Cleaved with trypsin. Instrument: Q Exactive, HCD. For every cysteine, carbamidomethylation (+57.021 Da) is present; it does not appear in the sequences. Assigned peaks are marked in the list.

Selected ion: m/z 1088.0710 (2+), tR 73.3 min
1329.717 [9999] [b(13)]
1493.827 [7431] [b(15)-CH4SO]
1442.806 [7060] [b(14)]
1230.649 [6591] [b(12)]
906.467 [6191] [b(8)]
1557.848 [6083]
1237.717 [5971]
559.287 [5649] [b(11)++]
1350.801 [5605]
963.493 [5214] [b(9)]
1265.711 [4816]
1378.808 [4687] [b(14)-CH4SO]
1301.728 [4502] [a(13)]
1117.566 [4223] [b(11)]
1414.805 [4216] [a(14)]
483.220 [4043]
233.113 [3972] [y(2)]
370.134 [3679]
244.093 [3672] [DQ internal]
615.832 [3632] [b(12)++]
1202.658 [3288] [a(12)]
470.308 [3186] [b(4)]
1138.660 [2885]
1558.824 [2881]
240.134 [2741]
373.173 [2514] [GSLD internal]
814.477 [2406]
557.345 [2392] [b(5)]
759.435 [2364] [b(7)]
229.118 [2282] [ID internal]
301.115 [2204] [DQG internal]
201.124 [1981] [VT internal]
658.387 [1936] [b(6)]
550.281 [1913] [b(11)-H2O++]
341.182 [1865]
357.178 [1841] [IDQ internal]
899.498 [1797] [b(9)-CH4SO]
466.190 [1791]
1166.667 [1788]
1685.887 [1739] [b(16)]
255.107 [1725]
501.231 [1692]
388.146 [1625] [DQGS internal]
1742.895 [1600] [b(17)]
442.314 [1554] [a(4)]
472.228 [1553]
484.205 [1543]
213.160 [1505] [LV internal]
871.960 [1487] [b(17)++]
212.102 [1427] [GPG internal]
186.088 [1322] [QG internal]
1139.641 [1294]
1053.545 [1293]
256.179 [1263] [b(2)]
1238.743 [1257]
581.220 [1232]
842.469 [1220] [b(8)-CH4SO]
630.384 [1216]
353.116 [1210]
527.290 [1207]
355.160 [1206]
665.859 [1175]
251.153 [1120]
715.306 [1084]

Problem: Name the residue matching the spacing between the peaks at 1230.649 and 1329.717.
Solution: The separation is 99.068, consistent with valine (V) at residue mass 99.068.

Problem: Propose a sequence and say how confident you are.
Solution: RVTLSTTM[+15.9949]GPGLVIDQGSLDV (0.99)